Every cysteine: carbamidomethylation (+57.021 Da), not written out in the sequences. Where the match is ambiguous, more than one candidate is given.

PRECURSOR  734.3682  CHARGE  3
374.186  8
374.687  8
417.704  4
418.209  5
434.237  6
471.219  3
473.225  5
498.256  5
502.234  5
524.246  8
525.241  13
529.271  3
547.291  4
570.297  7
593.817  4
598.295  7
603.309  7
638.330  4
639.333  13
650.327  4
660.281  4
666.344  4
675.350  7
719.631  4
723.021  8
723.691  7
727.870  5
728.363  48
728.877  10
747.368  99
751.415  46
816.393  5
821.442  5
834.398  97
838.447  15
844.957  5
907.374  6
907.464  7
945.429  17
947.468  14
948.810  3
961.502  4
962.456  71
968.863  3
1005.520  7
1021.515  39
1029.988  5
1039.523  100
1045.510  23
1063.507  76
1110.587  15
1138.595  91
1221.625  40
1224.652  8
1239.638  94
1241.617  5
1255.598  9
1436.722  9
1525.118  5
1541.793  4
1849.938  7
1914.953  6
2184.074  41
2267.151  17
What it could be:
- [-17.0265]-QYIHLLSSNVTQSPTDTWK | 0.99
Modifications: cyclisation to pyroglutamate on the N-terminus
Calculated monoisotopic mass: 2200.0800 Da
Mass error: +1.2 ppm
Bond coverage: 11 of 18
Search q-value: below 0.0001
Organism: Flavobacterium johnsoniae
Neutral mass: 2200.083 Da
Order taken from the database: Q1-I3, S8-N9, P14-D16, T17-K19
Matched peaks: 374.19 is y6(2+), 417.70 is y7(2+), 434.24 is y3, 473.23 is y8-NH3(2+), 525.24 is b4, 638.33 is b5, 675.35 is b12-H2O(2+), 727.87 is b13(2+), 728.36 is precursor-H2O(3+), 747.37 is y6, 751.42 is b6, 816.39 is y7-H2O, 834.40 is y7, 838.45 is b7, 907.46 is y16(2+), 945.43 is y8-NH3, 962.46 is y8, 1021.52 is b9-H2O, 1039.52 is b9, 1045.51 is y9-H2O, 1063.51 is y9, 1138.60 is b10, 1221.63 is b11-H2O, 1239.64 is b11, 1436.72 is b13-H2O

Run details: Taxon: Flavobacterium johnsoniae. Outer membrane fractions of Flavobacterium johnsoniae wild type and lolA1 or lolB1 deletion strains grown in rich CYE medium were compared by label-free proteomics. The aim was to see which outer membrane proteins and lipoproteins, especially gliding and Type IX secretion components, depend on LolA1 and LolB1. Proteins were cut into peptides with trypsin. MS instrument: timsTOF Pro.